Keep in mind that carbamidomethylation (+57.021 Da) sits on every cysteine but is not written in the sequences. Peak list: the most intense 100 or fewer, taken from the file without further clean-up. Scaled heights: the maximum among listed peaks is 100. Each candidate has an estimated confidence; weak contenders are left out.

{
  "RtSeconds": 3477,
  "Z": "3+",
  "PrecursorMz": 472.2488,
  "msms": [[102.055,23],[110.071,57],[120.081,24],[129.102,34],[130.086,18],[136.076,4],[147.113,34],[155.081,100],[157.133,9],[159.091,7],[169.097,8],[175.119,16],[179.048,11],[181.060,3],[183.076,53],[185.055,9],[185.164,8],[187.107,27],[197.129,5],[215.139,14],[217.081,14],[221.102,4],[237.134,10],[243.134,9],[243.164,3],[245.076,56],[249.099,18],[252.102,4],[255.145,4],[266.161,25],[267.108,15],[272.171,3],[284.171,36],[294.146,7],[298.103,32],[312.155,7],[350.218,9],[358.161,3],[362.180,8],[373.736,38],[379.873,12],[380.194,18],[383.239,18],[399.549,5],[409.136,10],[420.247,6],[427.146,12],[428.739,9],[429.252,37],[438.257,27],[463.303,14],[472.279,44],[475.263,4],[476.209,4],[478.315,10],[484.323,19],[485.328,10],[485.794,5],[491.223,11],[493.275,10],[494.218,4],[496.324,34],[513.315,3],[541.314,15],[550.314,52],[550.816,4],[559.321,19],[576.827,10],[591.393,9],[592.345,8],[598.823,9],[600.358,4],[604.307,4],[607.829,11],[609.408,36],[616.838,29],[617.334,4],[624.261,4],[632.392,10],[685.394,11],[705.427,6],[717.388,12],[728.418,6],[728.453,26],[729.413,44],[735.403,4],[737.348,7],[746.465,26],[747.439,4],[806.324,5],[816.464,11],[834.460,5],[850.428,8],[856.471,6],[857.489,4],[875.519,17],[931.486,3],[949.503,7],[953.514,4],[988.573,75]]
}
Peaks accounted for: y1 +K 147.11, y2 +H 284.17, y3 +V 383.24, y4 +L 496.32, y5 +I 609.41, y6 +H 746.47, y6^2 373.74, y7^2 +E 438.26, y9^2 +EI 559.32, y10^2 +D 616.84, b2 +[Gln->pyro-Glu]-QA 183.08, b3 +D 298.10, b4 +E 427.15, b7 +IEH 806.32, y1-H2O 129.10, y1-NH3 130.09, y2-H2O 266.16, y4-H2O 478.32, y7-H2O^2 429.25, y8-H2O^2 485.79, y9-H2O^2 550.31, y10-H2O^2 607.83, b4-H2O 409.14, a2 155.08, int(EI-CO) 215.14, int(DE-CO) 217.08, int(VH) 237.13, int(EI) 243.13, int(DE) 245.08, int(EH-H2O) 249.10, int(EH) 267.11, int(LVH) 350.22, int(DEI) 358.16, int(IEH-H2O) 362.18, int(IEH) 380.19, int(HILV) 463.30, int(IEHI) 493.28, Imm-E 102.06, Imm-H 110.07, y9-H2O^2+i 550.82
Assignment: [Gln->pyro-Glu]-QADEIEHILVHK (prob. 99%)
Bond coverage: 10 of 11
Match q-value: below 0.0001
Species: Sordaria macrospora
Observed mass: 1413.725 Da
Order not shown by the fragments: Q1-A2

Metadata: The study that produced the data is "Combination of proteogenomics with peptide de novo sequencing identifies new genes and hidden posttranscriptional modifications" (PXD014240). The biological source of the sample is Sordaria macrospora. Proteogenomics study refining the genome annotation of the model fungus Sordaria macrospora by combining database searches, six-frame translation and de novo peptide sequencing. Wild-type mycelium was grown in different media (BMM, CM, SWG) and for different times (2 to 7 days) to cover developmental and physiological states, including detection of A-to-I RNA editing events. Experimental condition: strain: R19027 (wild type); genotype: wild type; genome: PRJNA391581; material: mycelium; time: 7 days; medium: BMM liquid medium; method: trypsin digestion, pH 8. Digest: trypsin.